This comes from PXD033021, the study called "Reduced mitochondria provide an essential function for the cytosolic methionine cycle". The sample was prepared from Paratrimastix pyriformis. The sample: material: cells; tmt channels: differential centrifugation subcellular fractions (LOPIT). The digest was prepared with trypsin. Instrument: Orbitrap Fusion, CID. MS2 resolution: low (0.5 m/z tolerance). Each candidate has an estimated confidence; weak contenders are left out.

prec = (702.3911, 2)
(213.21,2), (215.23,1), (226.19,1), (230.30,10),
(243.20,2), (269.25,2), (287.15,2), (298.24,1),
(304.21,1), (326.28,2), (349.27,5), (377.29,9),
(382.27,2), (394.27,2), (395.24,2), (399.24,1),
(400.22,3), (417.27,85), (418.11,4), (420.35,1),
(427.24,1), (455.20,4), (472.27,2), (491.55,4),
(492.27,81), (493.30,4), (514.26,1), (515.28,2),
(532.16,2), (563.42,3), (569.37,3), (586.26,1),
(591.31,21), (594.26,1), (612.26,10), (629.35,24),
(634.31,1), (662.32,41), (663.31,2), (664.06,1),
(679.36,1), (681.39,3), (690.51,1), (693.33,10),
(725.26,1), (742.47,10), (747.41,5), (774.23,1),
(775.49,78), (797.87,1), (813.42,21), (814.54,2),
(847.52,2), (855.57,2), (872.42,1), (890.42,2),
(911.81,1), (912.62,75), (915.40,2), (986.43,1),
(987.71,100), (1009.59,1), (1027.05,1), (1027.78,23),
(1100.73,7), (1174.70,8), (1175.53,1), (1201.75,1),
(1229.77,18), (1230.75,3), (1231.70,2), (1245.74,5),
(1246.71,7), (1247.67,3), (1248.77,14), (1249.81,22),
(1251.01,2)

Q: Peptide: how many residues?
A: Number of residues: 10.

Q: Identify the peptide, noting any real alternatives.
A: (tmt)-FDVALPDIER
Probability correct: 99%

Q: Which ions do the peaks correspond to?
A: a1 (349.27), b1 (377.29), y3-NH3 (400.22), y3 (417.27), y3 M+1 (418.11), b2 (492.27), b2 M+1 (493.30), y4-NH3 (515.28), a3 (563.42), b3 (591.31), y5-NH3 (612.26), y5 (629.35), b4 (662.32), b4 M+1 (663.31), prec-H2O^2+ (693.33), y6 (742.47), a5 (747.41), b5 (775.49), y7 (813.42), y7 M+1 (814.54), y8 (912.62), b7 (987.71), y9 (1027.78), b8 (1100.73), b9 (1229.77), b9 M+1 (1230.75)

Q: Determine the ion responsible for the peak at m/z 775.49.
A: m/z: 775.49 | Ion: b5 | Description: the first 5 residues (FDVAL), charge 1+

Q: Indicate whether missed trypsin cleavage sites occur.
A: Count: 0.

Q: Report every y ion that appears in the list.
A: y3, y5, y6, y7, y8 and y9.

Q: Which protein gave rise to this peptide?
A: 40S ribosomal protein S15a (PAPYR_7489, A0ABQ8UJZ8), residues 79 to 88.